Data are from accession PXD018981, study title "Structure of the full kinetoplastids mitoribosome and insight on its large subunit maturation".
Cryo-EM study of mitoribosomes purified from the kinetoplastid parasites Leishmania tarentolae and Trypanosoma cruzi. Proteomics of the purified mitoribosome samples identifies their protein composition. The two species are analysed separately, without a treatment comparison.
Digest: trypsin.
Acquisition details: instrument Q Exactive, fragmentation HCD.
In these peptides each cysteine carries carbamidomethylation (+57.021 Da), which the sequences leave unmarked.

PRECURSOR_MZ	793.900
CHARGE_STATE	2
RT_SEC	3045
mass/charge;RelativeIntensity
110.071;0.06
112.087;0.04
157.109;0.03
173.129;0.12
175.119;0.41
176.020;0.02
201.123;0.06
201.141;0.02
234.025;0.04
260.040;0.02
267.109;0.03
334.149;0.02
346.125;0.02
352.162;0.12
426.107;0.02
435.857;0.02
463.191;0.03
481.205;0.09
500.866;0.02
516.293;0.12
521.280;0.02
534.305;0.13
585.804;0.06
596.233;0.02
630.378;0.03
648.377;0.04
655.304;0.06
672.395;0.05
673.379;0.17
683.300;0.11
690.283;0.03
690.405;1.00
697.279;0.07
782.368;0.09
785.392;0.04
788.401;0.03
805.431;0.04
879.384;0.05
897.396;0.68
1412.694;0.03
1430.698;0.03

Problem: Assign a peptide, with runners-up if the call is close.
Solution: TVTDEHVDPYVRR, very high

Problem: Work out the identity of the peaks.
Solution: H immonium (110.071); R-NH3 immonium (112.087); y1-H2O+ (157.109); a2+ (173.129); y1+ (175.119); b2+ (201.123); internal-EH (267.109); internal-TDE (346.125); internal-HVD (352.162); internal-DEHV (481.205); internal-PYVR (516.293); y8++ (521.280); y9++ (585.804); a6+ (655.304); y5-NH3+ (673.379); b6+ (683.300); y5+ (690.405); b7+ (782.368); precursor-NH3++ (785.392); y6-NH3+ (788.401); y6+ (805.431); b8-H2O+ (879.384); b8+ (897.396); b12+ (1412.694)

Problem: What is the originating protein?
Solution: Uncharacterized protein (LtaPh_2719700, A0A640KKQ5, Leishmania tarentolae), residues 467 to 479.

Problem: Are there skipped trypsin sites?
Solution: Cleavage was missed after R12, for a total of 1.

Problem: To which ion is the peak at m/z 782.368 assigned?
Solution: m/z 782.368: b7+, the first 7 residues (TVTDEHV), charge 1+.

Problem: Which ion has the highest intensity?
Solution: The peak at m/z 690.405 is the ion y5+, which here means the last 5 residues (PYVRR), charge 1+.